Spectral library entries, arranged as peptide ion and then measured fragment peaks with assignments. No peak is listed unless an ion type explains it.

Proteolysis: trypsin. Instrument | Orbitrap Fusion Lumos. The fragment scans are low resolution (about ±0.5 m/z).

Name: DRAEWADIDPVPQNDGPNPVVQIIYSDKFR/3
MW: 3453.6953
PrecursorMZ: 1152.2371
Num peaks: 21
136.10 21 immonium Y
175.13 15 y1
226.10 49 y3^2
272.08 23 b2
322.15 20 y2
343.11 35 b3
450.25 96 y3
451.31 19 y3 isotope
455.16 82 b4-NH3
472.26 16 b4
565.33 23 y4
658.18 30 b5
729.27 36 b6
730.32 19 b6 isotope
733.05 16 y12^2
815.29 54 y6
816.26 15 y6 isotope
844.31 100 b7
911.37 13 y7-NH3
928.47 65 y7
1268.69 17 y10
Certainty: near certain

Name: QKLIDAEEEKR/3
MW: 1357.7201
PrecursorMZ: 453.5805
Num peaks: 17
129.14 100 b2^2
175.13 38 y1
216.49 8 y3^2
239.22 29 b2-H2O
257.11 17 b2
303.17 35 y2
335.22 23 b6^2
381.15 53 y6^2
438.73 34 y7^2
495.19 20 y8^2
551.82 16 y9^2
561.36 69 y4
690.36 19 y5
761.44 26 y6
858.40 8 y7-H2O
876.45 62 y7
877.28 9 y7 isotope
Certainty: near certain

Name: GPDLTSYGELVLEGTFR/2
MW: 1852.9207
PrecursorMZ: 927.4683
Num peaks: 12
127.07 19 a2
136.22 9 immonium Y
155.12 8 b2
175.15 16 y1
270.12 100 b3
405.18 15 y3-H2O
456.32 46 a5
480.19 36 y4
571.39 9 b6
609.36 25 y5
722.35 25 y6
934.56 9 y8
Certainty: near certain

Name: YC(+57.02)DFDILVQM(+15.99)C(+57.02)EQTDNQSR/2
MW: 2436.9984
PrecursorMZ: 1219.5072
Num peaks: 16
324.17 63 b2
439.07 77 b3
439.93 25 b3 isotope
504.30 100 y4
505.22 29 y4 isotope
601.29 24 y5-H2O
619.13 28 y5
701.19 65 b5
720.10 40 y6
721.20 23 y6 isotope
786.36 20 a6
814.02 47 b6
830.43 25 y7-H2O
848.28 52 y7
849.42 24 y7 isotope
927.25 15 b7
Certainty: near certain

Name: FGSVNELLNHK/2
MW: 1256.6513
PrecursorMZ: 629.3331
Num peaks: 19
110.11 76 immonium H
129.15 26 y1-H2O
147.11 31 y1
177.13 18 a2
187.11 16 b2-H2O
205.15 84 b2
274.07 67 b3-H2O
284.11 63 y2
292.14 75 b3
381.15 39 y3-NH3
398.22 71 y3
434.37 13 y7^2
494.29 21 y4-NH3
511.27 47 y4
624.34 48 y5
747.43 15 b7
753.35 26 y6
867.38 100 y7
868.30 13 y7 isotope
Certainty: near certain